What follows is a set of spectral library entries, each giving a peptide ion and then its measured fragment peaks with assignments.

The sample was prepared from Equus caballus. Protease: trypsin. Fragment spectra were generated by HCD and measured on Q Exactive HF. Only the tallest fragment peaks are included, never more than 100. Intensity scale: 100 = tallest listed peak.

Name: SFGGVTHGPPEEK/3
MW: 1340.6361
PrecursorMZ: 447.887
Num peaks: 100
101.07 7
102.06 9 Imm-E
110.07 33 Imm-H
113.07 5
115.05 7
115.09 5
120.08 55 Imm-F
127.09 8
129.10 57 y1-H2O
130.07 5
130.09 18 y1-NH3
131.08 13
132.08 11
136.08 24
141.07 6
141.10 6
143.12 13
144.08 5
145.10 13
147.11 20 y1
155.08 8
158.09 6
159.08 14
159.09 21
162.09 10
167.09 15
169.10 4
169.13 7
172.07 9
173.09 9
175.12 22
177.10 21
183.11 5
185.17 9
186.12 7
187.11 5
195.09 7
197.13 6
201.12 7
204.13 17
207.11 100 a2
213.10 12
229.09 6
234.12 4
235.11 7 b2
239.11 5
240.13 7
258.15 19 y2-H2O
261.16 8
276.15 10 y2
284.13 6
287.10 5
294.16 10
303.18 5
315.17 6 int(GGVT)
338.68 9
341.19 12
361.19 5
376.20 6
377.16 4
393.23 5
395.21 5 int(GVTH)
397.20 9 y7++
412.23 10
419.21 5
424.23 6
438.22 7
439.73 19
450.25 16
452.23 6
476.22 6
483.25 30
484.24 7 y4-H2O
495.23 12
502.25 6 y4
509.25 9
510.24 6
523.26 8
538.28 6
541.27 18
554.27 13 y11++
556.78 17
568.79 4
569.29 7
583.30 11
592.29 5
599.30 16 y5
605.29 9
613.80 6
618.37 12
622.33 7
640.34 24
646.37 15
656.33 25 y6
696.38 5
793.38 8 y7
826.42 9
832.39 8
894.43 5 y8
897.46 5
Estimated confidence: secure, 99%

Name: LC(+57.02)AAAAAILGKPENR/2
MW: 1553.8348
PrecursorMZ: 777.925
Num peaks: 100
101.07 11
102.05 9 Imm-E
110.07 21
120.08 21
129.10 65
130.09 15
131.12 25
133.04 11 Imm-C(cam)
136.08 35
141.10 11
143.12 24
144.08 9
147.11 25
158.09 10 y1-NH3
159.08 22
159.09 8
167.09 10
169.10 9
175.12 48 y1
183.11 15
183.15 8
186.12 15 int(GK)
187.11 9
193.10 12
200.14 10
201.12 10
204.13 15
212.10 8
214.12 13 int(AAA)
216.10 8
230.11 11
232.07 8 int(C(+57.02)A)
240.13 9
242.15 8
244.17 9
246.13 13 a2
254.15 33
257.10 11
258.11 8
258.14 13
272.17 9
274.12 46 b2
279.10 8
283.14 10
285.15 10 int(AAAA)
289.16 26 y2
299.21 9 int(LGK)
303.11 30 int(C(+57.02)AA)
315.17 12
327.20 11 int(AAAI)
345.16 51 b3
354.18 8
356.19 9
357.25 8
369.20 9
371.17 11
374.15 33 int(C(+57.02)AAA)
416.20 23 b4
442.21 13
445.18 19
459.24 11 a5
468.26 11
487.23 20 b5
513.25 17
515.26 78 y4
516.22 21
530.27 10 a6
558.27 24 b6
584.28 10
601.31 10 a7
629.31 35 b7
641.37 10 y13++
643.35 18 y5
671.35 9
700.37 100 y6
713.38 9
721.39 13
721.87 8
740.36 13
742.39 15 b8
760.37 12
765.44 14
768.88 8
769.38 13
796.42 8
813.46 94 y7
822.46 14
843.43 12
852.44 8
909.50 19
926.54 66 y8
932.46 9
940.47 9
997.58 91 y9
1038.52 8
1045.54 9
1068.62 79 y10
1139.65 62 y11
1210.69 40 y12
1281.73 47 y13
Estimated confidence: secure, 99%